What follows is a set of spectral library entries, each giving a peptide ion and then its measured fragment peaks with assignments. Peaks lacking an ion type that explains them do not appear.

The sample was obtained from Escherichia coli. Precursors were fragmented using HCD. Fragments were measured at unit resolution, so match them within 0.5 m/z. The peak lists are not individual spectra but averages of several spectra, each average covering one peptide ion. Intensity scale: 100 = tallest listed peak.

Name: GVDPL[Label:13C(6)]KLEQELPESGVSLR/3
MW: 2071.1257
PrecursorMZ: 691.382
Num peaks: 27
272.15 5 b3
369.23 3 b4
375.18 3 y3
422.78 27 y8^2
474.42 3 y4
531.34 6 y5
532.30 3 y5+i
558.46 6 b10^2
616.45 3 b6
618.40 22 y6
619.39 8 y6+i
747.42 17 y7
748.45 7 y7+i
826.48 4 y8-H2O
827.46 6 y8-NH3
844.50 100 y8
845.51 48 y8+i
858.59 6 b8
986.61 5 b9
987.60 3 b9+i
1086.60 2 y10
1098.58 3 b10-NH3
1115.59 17 b10
1116.60 13 b10+i
1211.67 3 b11-NH3
1228.68 6 b11
1229.69 4 b11+i
Confidence: confident